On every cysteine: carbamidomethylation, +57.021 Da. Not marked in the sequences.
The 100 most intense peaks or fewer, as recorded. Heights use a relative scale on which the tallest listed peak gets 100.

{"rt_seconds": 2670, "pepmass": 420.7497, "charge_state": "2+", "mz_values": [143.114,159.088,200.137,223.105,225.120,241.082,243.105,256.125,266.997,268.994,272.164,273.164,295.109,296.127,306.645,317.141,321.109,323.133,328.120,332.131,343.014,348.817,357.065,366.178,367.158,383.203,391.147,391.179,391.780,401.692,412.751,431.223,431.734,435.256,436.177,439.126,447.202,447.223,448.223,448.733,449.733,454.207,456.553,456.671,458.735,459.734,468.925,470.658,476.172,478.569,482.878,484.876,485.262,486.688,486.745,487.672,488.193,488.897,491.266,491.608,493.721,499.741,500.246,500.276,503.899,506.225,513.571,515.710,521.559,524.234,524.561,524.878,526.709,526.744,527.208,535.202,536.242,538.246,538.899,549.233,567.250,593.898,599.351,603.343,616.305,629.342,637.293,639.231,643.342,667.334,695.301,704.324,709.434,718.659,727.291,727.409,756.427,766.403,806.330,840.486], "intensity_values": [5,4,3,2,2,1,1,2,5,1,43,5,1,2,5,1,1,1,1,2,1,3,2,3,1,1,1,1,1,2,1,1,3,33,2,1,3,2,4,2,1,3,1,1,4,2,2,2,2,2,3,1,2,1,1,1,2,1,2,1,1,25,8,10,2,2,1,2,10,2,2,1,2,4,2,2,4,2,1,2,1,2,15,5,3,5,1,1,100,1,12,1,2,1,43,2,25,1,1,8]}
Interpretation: IQVPLDR
Assignment confidence: 90%
Mods: none
Chemical formula: C37H65N11O11
Calculated mass: 839.4865 Da
Precursor error: -2.0 ppm
Matched intensity: 5%
Bond coverage: 3 of 6
Source protein: Uncharacterized protein (CPM_1305, A0A1N5VC02)
Location: 277-283
Protein's organism: Cuniculiplasma divulgatum
Stretches of unproven order: P4-R7
Ions assigned: [(225.120, "b2-NH3"), (500.276, "y4"), (599.351, "y5"), (727.409, "y6")]

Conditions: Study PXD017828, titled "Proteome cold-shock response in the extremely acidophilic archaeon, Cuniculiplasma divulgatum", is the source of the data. Species of origin: Cuniculiplasma divulgatum. Recorded for this sample: strain: S5 (JCM 30642T); material: cells; medium: modified DSMZ medium 88. Peptides were produced with trypsin as the protease.